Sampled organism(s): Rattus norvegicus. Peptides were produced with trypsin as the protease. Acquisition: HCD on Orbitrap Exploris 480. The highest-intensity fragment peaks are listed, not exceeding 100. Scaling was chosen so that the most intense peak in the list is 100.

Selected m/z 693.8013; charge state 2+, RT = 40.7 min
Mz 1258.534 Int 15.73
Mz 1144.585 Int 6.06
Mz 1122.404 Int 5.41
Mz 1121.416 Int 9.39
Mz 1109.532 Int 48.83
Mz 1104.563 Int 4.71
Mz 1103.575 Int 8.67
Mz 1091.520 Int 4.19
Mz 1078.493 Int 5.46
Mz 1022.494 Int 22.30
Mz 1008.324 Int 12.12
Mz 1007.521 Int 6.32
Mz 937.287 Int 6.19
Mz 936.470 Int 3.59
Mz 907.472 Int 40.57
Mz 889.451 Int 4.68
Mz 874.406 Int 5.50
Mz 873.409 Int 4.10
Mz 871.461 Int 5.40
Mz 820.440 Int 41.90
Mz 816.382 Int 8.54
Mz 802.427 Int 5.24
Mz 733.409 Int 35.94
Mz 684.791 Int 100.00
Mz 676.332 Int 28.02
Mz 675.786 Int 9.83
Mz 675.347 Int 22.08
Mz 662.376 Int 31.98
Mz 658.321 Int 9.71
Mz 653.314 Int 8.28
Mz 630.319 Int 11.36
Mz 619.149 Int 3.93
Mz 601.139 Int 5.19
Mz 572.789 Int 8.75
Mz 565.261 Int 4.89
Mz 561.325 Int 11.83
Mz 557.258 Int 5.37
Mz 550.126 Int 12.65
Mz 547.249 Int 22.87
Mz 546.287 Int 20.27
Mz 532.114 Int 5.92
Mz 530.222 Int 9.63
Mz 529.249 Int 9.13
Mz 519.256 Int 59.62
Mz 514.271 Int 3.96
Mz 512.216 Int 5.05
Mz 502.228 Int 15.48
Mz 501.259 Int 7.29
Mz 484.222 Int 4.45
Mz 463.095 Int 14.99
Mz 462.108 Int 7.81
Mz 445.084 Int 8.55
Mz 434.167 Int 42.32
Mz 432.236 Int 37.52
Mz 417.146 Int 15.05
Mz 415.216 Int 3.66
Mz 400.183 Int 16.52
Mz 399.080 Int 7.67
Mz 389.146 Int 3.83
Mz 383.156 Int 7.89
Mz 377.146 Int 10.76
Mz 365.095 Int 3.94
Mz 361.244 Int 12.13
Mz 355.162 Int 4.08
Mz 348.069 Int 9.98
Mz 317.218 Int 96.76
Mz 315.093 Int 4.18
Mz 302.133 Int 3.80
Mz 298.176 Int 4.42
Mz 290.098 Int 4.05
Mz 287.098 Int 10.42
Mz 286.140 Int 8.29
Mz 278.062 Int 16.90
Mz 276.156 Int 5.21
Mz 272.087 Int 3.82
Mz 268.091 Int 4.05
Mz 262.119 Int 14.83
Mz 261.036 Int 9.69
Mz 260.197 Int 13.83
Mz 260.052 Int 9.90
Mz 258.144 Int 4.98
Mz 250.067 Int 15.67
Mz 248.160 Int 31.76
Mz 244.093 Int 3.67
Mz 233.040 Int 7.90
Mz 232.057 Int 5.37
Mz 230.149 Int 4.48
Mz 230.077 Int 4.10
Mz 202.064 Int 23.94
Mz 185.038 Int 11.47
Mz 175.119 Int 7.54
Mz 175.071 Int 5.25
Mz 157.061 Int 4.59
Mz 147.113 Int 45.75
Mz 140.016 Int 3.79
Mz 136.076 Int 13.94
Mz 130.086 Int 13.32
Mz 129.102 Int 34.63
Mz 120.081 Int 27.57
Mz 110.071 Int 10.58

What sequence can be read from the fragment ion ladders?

The precursor ion at m/z 693.8013 carries charge 2+, so its neutral mass is 1385.588 Da.

Reading from the C-terminal end, the y series starts at water plus a proton (19.018):
y1 147.113: +128.095 = K
y2 248.160: +101.047 = T
y3 361.244: +113.084 = L/I
y5 561.325: +200.081 = maybe A + E; order not shown
y6 662.376: +101.051 = T
y7 733.409: +71.033 = A
y8 820.440: +87.031 = S
y9 907.472: +87.032 = S
y10 1022.494: +115.022 = D
y11 1109.532: +87.038 = S
y12 1258.534: +149.002 = C(+45.99)
The last y ion falls 128.06 short of MH+, which corresponds to Q

With a proton (1.007) as the starting point, the b ladder from the N-terminus reads:
b2 278.062: +277.055 = maybe C(+45.99) + Q; order not shown
b3 365.095: +87.033 = S

Partial sequence: QC(mmts)SDSSAT<gap 200.081>LTK. Each L may be isoleucine.

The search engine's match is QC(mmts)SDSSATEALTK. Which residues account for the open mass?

EA accounts for the 200.081 gap (calc. 200.080).
Peptide mass: 1385.580 Da (calculated).

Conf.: firm
Identified fragments: 684.791 [prec-H2O++] | 1109.532 [y11] | 147.113 [y1] | 820.440 [y8] | 907.472 [y9] | 733.409 [y7] | 129.102 [y1-H2O] | 662.376 [y6] | 248.160 [y2] | 1022.494 [y10] | 278.062 [b2] | 1258.534 [y12] | 250.067 [a2] | 463.095 [b4-NH3] | 130.086 [y1-NH3] | 550.126 [b5-NH3] | 361.244 [y3] | 561.325 [y5] | 348.069 [b3-NH3] | 260.052 [b2-H2O] | 261.036 [b2-NH3] | 1121.416 [b11-H2O] | 462.108 [b4-H2O] | 1122.404 [b11-NH3] | 175.071 [internal SS] | 802.427 [y8-H2O] | 157.061 [internal SS-H2O] | 230.149 [y2-H2O] | 1091.520 [y11-H2O] | 290.098 [internal SDS] | 365.095 [b3] | 272.087 [internal SDS-H2O] | 302.133 [internal ATE] | 415.216 [internal TEAL]